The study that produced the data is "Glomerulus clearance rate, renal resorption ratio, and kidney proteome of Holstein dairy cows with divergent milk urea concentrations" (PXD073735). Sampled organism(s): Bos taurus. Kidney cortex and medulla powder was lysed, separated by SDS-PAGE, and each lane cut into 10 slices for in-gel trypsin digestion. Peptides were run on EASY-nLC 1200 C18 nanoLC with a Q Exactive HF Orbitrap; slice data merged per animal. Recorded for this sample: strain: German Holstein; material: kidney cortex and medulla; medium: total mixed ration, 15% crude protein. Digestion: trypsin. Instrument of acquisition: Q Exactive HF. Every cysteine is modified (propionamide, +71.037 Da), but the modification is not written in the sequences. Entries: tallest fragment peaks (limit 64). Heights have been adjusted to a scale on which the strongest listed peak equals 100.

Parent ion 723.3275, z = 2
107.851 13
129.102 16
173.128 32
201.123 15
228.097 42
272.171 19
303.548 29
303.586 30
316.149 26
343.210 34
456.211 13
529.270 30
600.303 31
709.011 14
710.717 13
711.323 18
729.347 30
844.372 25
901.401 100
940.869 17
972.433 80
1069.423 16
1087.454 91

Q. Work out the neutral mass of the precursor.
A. Computed: 1444.640 Da. Method: (m/z − 1.00728) × 2.

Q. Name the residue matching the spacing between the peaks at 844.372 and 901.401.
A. The two peaks differ by 57.029; this matches glycine (G), residue mass 57.021.

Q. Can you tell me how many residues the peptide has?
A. Peptide length = 15 residues.

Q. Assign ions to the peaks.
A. 173.13 int SL-CO | 201.12 int SL | 228.10 b3-H2O+ | 272.17 y2+ | 316.15 int SLD | 343.21 y3+ | 456.21 b5-H2O+ | 529.27 y5+ | 600.30 y6+ | 729.35 y7+ | 844.37 y8+ | 901.40 y9+ | 972.43 y10+ | 1087.45 y11+

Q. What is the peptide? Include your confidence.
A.
#1 ASSLDAGDEAGEAPR	0.99

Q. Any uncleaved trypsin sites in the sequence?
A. Zero.

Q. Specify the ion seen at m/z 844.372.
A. At m/z 844.372: y8+, corresponding to the last 8 residues (DEAGEAPR), charge 1+.

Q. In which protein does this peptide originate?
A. Serine/threonine-protein phosphatase 4 regulatory subunit 1 (PPP4R1, A0AAA9RZ41), residues 550 to 564.

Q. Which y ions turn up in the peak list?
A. y2, y3, y5, y6, y7, y8, y9, y10 and y11.